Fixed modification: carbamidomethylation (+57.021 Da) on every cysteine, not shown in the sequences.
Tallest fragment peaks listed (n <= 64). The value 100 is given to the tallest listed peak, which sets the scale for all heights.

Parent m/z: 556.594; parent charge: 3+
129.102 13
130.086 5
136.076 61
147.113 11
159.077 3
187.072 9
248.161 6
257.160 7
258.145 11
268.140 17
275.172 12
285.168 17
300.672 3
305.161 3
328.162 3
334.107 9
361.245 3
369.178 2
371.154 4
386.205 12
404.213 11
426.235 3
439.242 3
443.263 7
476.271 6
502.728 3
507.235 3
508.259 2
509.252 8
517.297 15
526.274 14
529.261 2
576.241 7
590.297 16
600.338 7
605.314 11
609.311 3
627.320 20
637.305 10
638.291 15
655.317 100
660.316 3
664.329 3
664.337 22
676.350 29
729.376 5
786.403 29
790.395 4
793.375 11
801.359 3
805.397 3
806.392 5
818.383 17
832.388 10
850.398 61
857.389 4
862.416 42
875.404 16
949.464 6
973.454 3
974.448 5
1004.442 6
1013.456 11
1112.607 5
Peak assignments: 147.113 is y1+ +K; 275.172 is y2+ +Q; 404.213 is y3+ +E; 517.297 is y4+ +I; 664.337 is y5+ +M[+15.9949]; 793.375 is y6+ +E; 850.398 is y7+ +G; 1013.456 is y8+ +Y; 507.235 is y8++; 285.168 is b2+ +QR; 439.242 is b4+ +PG; 526.274 is b5+ +S; 655.317 is b6+ +E; 328.162 is b6++; 818.383 is b7+ +Y; 875.404 is b8+ +G; 1004.442 is b9+ +E; 502.728 is b9++; 576.241 is b10++ +M[+15.9949]; 129.102 is y1-H2O+; 130.086 is y1-NH3+; 257.160 is y2-H2O+; 258.145 is y2-NH3+; 386.205 is y3-H2O+; 600.338 is y5-CH4SO+; 729.376 is y6-CH4SO+; 786.403 is y7-CH4SO+; 832.388 is y7-H2O+; 949.464 is y8-CH4SO+; 268.140 is b2-NH3+; 508.259 is b5-H2O+; 509.252 is b5-NH3+; 637.305 is b6-H2O+; 638.291 is b6-NH3+; 801.359 is b7-NH3+; 857.389 is b8-H2O+; 627.320 is a6+; 159.077 is internal-GE-CO; 187.072 is internal-GE; 334.107 is internal-GEM[+15.9949]; 371.154 is internal-PGSE; 136.076 is Y immonium
Putative peptide: QRPGSEYGEM[+15.9949]IEQK
How sure: 0.99
Next best: none in contention
Modifications: oxidation on M10
Monoisotopic mass: 1666.7621 Da
Explained intensity: 79%
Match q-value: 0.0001
Protein match: UMP-CMP kinase (LOC113505327, A0A7E5WT56)
Taxon: Trichoplusia ni
Residues whose order the peaks leave open: Q1-R2, P3-G4

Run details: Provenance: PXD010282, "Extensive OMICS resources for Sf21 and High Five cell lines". The study's record names Spodoptera frugiperda and Trichoplusia ni. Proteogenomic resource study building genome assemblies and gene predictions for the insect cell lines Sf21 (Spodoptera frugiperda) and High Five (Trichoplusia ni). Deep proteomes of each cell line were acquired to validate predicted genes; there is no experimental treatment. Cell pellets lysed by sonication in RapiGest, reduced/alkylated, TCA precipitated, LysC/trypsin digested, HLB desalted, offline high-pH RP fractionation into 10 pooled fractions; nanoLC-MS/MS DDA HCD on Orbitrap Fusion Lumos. Sample conditions: strain: High Five; material: cells; extract: tryptic peptides, high pH reversed-phase prefractionated; method: MaxQuant Andromeda peak list, HCD FTMS. Proteins were proteolysed with trypsin. Peaks come from MaxQuant's processed lists, in which most multiply charged fragments are given as 1+.